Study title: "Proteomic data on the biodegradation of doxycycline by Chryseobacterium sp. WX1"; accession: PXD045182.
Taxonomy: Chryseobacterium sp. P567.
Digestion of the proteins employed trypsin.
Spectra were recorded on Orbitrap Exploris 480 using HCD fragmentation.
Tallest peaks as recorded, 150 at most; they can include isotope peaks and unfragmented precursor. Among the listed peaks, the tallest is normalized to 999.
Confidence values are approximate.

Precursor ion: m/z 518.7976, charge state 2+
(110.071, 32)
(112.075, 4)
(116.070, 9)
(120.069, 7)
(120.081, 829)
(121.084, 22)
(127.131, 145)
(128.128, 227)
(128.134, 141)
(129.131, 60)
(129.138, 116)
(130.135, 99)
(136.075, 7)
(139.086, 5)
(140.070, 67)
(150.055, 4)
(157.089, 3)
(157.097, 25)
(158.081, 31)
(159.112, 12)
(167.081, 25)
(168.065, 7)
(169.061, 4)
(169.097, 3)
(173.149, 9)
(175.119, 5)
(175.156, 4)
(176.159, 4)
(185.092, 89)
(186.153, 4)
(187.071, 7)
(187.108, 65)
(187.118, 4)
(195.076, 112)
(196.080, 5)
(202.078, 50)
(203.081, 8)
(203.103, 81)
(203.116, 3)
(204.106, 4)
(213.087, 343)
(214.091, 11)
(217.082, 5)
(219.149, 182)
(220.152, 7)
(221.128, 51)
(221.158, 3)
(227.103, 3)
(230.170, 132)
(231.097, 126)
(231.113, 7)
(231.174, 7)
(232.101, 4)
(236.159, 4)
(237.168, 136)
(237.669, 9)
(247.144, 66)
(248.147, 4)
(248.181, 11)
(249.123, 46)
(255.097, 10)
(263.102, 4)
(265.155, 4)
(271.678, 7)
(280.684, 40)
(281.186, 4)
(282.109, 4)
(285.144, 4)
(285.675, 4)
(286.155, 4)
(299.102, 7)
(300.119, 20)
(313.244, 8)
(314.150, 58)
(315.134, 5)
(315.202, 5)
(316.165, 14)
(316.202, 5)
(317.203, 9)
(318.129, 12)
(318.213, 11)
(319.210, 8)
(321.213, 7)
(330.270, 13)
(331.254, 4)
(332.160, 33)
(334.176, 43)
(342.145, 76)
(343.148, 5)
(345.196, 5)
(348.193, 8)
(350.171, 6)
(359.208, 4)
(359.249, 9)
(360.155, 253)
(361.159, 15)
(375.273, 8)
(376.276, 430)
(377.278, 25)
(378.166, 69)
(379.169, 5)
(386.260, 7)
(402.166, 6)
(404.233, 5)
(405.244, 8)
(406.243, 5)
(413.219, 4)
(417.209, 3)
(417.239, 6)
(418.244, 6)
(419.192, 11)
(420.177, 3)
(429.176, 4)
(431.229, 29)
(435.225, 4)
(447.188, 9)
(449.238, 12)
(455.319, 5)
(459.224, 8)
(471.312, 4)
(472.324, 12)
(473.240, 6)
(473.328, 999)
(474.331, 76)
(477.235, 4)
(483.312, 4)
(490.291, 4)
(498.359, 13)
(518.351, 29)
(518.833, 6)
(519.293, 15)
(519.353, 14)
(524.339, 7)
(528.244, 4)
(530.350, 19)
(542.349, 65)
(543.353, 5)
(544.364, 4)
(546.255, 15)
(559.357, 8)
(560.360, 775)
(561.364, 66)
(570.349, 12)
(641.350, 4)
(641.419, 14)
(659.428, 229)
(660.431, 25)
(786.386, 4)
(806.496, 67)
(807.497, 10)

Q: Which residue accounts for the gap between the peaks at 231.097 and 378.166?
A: It works out to 147.069, which fits phenylalanine (F) (residue mass 147.068).

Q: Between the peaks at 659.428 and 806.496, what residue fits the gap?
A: The interval measures 147.068 and matches phenylalanine (F), residue mass 147.068.

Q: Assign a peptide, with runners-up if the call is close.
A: ETFVSPK(+229.16) (prob. 0.99)

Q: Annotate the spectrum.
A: 473.33 = y2; 120.08 = immonium F; 560.36 = y3; 376.28 = y1; 213.09 = b2-18; 360.16 = b3-18; 659.43 = y4; 128.13 = reporter; 219.15 = internal FV-28; 127.13 = reporter; 128.13 = reporter; 230.17 = tag ion; 231.10 = b2; 129.14 = reporter; 130.14 = reporter; 185.09 = internal SP; 203.10 = a2; 474.33 = y2 M+1; 378.17 = b3; 806.50 = y5; 247.14 = internal FV; 561.36 = y3 M+1; 187.11 = internal VS; 542.35 = y3-18; 129.13 = reporter; 221.13 = internal TF-28; 249.12 = internal TF; 334.18 = internal FVS; 431.23 = internal FVSP; 157.10 = internal SP-28; 660.43 = y4 M+1; 167.08 = internal SP-18; 377.28 = y1 M+1; 121.08 = immonium F M+1; 361.16 = b3-18 M+1; 546.26 = b5-18; 316.17 = internal FVS-18; 641.42 = y4-18; 159.11 = internal VS-28; 449.24 = a4; 214.09 = b2-18 M+1; 807.50 = y5 M+1; 359.25 = y1-17; 459.22 = b4-18; 348.19 = internal TFV; 321.21 = y4-18^2+; 220.15 = internal FV-28 M+1; 231.17 = tag ion M+1; 231.11 = internal TF-18; 350.17 = a3; 379.17 = b3 M+1; 455.32 = y2-18; 543.35 = y3-18 M+1; 477.24 = b4; 435.23 = internal TFVS; 204.11 = a2 M+1; 232.10 = b2 M+1; 248.15 = internal FV M+1; 169.10 = internal VS-18

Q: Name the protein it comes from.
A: L-glutamate gamma-semialdehyde dehydrogenase (AOB46_02940, A0A0N0ZXJ0, Chryseobacterium indologenes), residues 527 to 533 (other genes whose proteins hold it: 3).

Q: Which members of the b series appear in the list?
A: b2, b3 and b4.